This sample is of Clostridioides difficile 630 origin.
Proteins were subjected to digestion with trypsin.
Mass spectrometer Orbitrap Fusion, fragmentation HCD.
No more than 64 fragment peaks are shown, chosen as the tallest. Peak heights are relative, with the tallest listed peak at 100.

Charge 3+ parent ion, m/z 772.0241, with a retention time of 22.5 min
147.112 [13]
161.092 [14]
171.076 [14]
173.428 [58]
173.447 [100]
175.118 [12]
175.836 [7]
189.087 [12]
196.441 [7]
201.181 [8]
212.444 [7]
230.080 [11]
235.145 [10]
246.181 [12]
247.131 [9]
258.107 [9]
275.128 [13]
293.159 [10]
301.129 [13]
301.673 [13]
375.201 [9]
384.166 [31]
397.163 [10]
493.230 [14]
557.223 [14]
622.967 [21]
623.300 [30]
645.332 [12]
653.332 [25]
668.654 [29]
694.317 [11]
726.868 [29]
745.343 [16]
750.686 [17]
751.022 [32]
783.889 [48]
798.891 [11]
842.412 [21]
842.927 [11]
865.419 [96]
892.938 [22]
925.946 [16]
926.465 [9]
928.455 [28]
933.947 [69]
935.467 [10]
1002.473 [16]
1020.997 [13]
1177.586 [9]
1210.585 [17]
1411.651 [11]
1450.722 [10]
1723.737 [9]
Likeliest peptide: YM[Oxidation]HHYNFPAYSVGEARP[Oxidation]SR
How sure: moderate
Explained peaks: y1 (175.118), y3 (375.201), y5++ (301.673), y12++ (653.332), y13++ (726.868), y14++ (783.889), y15++ (865.419), y16++ (933.947), y16+++ (622.967), y17++ (1002.473), y17+++ (668.654), y5-NH3++ (293.159), b3-CH4SO (384.166), prec-CH4SO+++ (750.686), int(GEA) (258.107), y16+++ 13C (623.300), prec-CH4SO+++ 13C (751.022)